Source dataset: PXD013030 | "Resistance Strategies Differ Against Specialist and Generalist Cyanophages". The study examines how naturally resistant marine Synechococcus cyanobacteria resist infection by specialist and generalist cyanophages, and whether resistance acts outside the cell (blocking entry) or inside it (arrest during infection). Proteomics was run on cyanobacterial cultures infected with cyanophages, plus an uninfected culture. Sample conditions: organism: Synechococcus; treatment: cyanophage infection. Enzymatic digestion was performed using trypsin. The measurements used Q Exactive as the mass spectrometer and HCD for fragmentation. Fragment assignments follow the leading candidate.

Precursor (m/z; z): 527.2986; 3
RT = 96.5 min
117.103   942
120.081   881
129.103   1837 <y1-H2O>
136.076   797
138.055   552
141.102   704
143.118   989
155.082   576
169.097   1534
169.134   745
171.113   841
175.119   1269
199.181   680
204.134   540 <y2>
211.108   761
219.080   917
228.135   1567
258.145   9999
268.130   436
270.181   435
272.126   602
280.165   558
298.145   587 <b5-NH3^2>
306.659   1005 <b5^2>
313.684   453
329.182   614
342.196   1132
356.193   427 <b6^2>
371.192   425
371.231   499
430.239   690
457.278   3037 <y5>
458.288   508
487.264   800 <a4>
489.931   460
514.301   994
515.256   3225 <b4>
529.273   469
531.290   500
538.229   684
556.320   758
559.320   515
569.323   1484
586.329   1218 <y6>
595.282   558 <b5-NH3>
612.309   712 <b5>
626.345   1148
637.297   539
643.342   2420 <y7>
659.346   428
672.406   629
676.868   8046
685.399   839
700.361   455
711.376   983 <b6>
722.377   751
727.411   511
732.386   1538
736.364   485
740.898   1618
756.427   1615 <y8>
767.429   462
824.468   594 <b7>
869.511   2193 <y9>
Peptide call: (+57.02)-TKNNPVLIGEPGVGK
Certainty: 40%
Other contenders: TK(+57.02)NNPVLIGEPGVGK - 25%; another sequence or form - 35%
These differ only in where the modification sits.